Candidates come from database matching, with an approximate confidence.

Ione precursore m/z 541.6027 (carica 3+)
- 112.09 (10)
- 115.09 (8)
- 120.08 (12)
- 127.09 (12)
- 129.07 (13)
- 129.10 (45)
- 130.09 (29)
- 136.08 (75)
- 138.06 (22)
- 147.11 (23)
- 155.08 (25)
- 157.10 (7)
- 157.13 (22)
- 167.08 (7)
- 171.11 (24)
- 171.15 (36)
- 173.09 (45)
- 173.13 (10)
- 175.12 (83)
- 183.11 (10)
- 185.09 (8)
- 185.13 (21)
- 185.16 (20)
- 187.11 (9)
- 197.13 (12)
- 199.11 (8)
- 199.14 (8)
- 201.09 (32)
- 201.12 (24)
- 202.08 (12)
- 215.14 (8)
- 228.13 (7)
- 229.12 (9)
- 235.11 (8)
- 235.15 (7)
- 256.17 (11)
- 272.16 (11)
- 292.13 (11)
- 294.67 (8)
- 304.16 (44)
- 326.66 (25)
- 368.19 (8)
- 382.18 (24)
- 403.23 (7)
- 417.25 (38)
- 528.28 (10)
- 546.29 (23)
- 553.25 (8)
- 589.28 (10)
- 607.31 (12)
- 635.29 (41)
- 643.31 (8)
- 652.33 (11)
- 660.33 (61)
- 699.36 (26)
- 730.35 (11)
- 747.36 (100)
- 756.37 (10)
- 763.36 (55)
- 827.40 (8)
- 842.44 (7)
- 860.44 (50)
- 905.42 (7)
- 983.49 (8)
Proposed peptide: AM[+15.9949]RPYQLSNELER
Reliability: near certain, 99%
Modifications: oxidation on M2
Molecular formula: C68H111N21O23S
Calculated mass: 1621.7882 Da
Precursor error: -1.2 ppm
Backbone bonds with an ion: 8 of 12
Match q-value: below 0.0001
Source protein: Oligoendopeptidase, pepF/M3 family (Pden_1832, A1B335)
Measured neutral mass: 1621.786 Da
Peak annotations:
- 112.09 (10) "Imm-R-NH3"
- 115.09 (8) "unassigned"
- 120.08 (12) "unassigned"
- 127.09 (12) "unassigned"
- 129.07 (13) "unassigned"
- 129.10 (45) "unassigned"
- 130.09 (29) "unassigned"
- 136.08 (75) "Imm-Y"
- 138.06 (22) "unassigned"
- 147.11 (23) "unassigned"
- 155.08 (25) "b2-CH4SO"
- 157.10 (7) "unassigned"
- 157.13 (22) "unassigned"
- 167.08 (7) "unassigned"
- 171.11 (24) "unassigned"
- 171.15 (36) "unassigned"
- 173.09 (45) "unassigned"
- 173.13 (10) "int(LS-CO)"
- 175.12 (83) "y1"
- 183.11 (10) "int(LS-H2O)"
- 185.09 (8) "unassigned"
- 185.13 (21) "unassigned"
- 185.16 (20) "unassigned"
- 187.11 (9) "unassigned"
- 197.13 (12) "unassigned"
- 199.11 (8) "unassigned"
- 199.14 (8) "unassigned"
- 201.09 (32) "unassigned"
- 201.12 (24) "int(LS)"
- 202.08 (12) "int(SN)"
- 215.14 (8) "unassigned"
- 228.13 (7) "unassigned"
- 229.12 (9) "unassigned"
- 235.11 (8) "unassigned"
- 235.15 (7) "unassigned"
- 256.17 (11) "unassigned"
- 272.16 (11) "unassigned"
- 292.13 (11) "int(YQ)"
- 294.67 (8) "unassigned"
- 304.16 (44) "y2"
- 326.66 (25) "unassigned"
- 368.19 (8) "unassigned"
- 382.18 (24) "b6++"
- 403.23 (7) "unassigned"
- 417.25 (38) "y3"
- 528.28 (10) "y4-H2O"
- 546.29 (23) "y4"
- 553.25 (8) "unassigned"
- 589.28 (10) "unassigned"
- 607.31 (12) "a5"
- 635.29 (41) "b5"
- 643.31 (8) "y5-NH3"
- 652.33 (11) "unassigned"
- 660.33 (61) "y5"
- 699.36 (26) "b6-CH4SO"
- 730.35 (11) "y6-NH3"
- 747.36 (100) "y6"
- 756.37 (10) "unassigned"
- 763.36 (55) "b6"
- 827.40 (8) "unassigned"
- 842.44 (7) "y7-H2O"
- 860.44 (50) "y7"
- 905.42 (7) "unassigned"
- 983.49 (8) "unassigned"

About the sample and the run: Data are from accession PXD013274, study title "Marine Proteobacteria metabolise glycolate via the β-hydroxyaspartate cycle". Sample: Paracoccus denitrificans PD1222. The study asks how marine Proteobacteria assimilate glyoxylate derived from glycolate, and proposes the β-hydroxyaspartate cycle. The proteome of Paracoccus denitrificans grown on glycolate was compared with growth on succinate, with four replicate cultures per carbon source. The sample: strain: PD1222; material: cells; time: mid-exponential phase; extract: SDS lysate, tryptic peptides (SP3). enzyme=trypsin. These spectra were measured on Q Exactive.